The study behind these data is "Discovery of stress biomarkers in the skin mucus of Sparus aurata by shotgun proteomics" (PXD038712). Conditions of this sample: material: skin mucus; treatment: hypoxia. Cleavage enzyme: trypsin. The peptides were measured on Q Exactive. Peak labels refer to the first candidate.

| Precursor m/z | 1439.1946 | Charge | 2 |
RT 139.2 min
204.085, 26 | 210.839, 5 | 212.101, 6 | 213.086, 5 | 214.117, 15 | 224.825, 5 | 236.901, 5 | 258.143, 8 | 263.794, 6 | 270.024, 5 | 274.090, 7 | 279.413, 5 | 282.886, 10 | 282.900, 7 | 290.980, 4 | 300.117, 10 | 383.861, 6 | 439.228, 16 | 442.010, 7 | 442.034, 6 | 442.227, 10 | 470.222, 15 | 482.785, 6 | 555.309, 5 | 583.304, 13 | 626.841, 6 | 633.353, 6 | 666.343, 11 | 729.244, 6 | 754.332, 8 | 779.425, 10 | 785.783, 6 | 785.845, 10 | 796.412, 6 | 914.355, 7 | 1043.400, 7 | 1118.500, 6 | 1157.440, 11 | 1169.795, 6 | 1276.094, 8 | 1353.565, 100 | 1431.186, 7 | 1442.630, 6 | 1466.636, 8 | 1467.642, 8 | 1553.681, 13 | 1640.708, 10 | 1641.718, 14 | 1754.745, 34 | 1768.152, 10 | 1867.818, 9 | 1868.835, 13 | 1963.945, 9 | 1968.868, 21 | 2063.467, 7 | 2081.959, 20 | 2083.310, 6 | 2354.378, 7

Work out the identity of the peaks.
1353.565 [y11]; 1754.745 [y15]; 1968.868 [y17]; 2081.959 [y18]; 439.228 [y3]; 214.117 [b2]; 470.222 [internal-PDSGI]; 1641.718 [y14+i]; 1553.681 [y13]; 1868.835 [y16+i]; 583.304 [internal-PDSGIL]; 1157.440 [y9]; 1640.708 [y14]; 300.117 [internal-PDS]; 1867.818 [y16]; 754.332 [y6]; 1276.094 [y23^2]; 1467.642 [y12+i]; 258.143 [internal-SGI]; 1466.636 [y12]; 1043.400 [y8]; 914.355 [y7]; 796.412 [b8]; 213.086 [internal-PD]

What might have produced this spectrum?
1. VNIPDSGILTINSSLPVNEC(cam)AEDYTR 99%

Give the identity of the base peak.
The m/z 1353.565 peak is y11, meaning the last 11 residues (PVNECAEDYTR), charge 1+.

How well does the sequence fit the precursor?
The expected m/z is 1439.2004, making the error -4.0 ppm.